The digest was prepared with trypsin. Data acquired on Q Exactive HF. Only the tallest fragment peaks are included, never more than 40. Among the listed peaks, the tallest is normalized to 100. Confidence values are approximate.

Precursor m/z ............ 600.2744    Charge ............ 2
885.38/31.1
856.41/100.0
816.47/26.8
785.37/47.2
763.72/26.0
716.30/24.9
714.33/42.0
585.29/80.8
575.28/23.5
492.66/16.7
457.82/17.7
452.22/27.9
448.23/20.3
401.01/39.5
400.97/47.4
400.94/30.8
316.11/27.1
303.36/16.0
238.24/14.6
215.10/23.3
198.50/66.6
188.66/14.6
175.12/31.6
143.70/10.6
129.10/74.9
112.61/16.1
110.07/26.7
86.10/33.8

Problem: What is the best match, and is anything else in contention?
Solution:
#1 VDEAAEHC[+57.0215]LR, confident, 99%

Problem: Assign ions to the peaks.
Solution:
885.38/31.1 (?)
856.41/100.0 (y7)
816.47/26.8 (?)
785.37/47.2 (y6)
763.72/26.0 (?)
716.30/24.9 (?)
714.33/42.0 (y5)
585.29/80.8 (y4)
575.28/23.5 (?)
492.66/16.7 (?)
457.82/17.7 (?)
452.22/27.9 (?)
448.23/20.3 (y3)
401.01/39.5 (?)
400.97/47.4 (?)
400.94/30.8 (?)
316.11/27.1 (int(DEA))
303.36/16.0 (?)
238.24/14.6 (?)
215.10/23.3 (b2)
198.50/66.6 (?)
188.66/14.6 (?)
175.12/31.6 (y1)
143.70/10.6 (?)
129.10/74.9 (?)
112.61/16.1 (?)
110.07/26.7 (H immonium)
86.10/33.8 (L/I immonium)

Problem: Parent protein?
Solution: Uncharacterized protein (A0A5K4F889), residues 29 to 38.

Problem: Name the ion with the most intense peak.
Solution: At m/z 856.41: y7, corresponding to the last 7 residues (AAEHCLR), charge 1+.

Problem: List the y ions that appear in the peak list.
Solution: y1, y3, y4, y5, y6 and y7.

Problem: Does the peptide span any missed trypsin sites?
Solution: No.